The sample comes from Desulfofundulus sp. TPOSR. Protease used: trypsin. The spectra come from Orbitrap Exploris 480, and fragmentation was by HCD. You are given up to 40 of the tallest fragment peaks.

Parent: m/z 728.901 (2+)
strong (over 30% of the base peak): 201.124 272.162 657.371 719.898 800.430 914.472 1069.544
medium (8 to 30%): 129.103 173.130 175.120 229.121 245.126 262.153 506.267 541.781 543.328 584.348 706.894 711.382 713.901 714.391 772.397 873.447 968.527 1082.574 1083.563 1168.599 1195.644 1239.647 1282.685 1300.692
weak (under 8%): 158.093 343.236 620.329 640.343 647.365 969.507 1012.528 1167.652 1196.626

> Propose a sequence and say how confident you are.
- SLAVGRTDNPAISR: confident, 99%

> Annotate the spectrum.
158.093 -> y1-NH3, 173.130 -> a2, 175.120 -> y1, 201.124 -> b2, 245.126 -> y2-NH3, 262.153 -> y2, 272.162 -> b3, 506.267 -> b10++, 541.781 -> b11++, 543.328 -> y5, 584.348 -> b6, 620.329 -> y12-NH3++, 640.343 -> y6-NH3, 657.371 -> y6, 719.898 -> parent-H2O++, 772.397 -> y7, 800.430 -> b8, 873.447 -> y8, 914.472 -> b9, 1012.528 -> y9-NH3, 1069.544 -> y10-NH3, 1082.574 -> b11, 1167.652 -> a12, 1168.599 -> y11-NH3, 1195.644 -> b12, 1239.647 -> y12-NH3, 1282.685 -> b13

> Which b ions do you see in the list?
b2, b3, b6, b8, b9, b10, b11, b12 and b13.

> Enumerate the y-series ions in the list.
y1, y2, y5, y6, y7 and y8.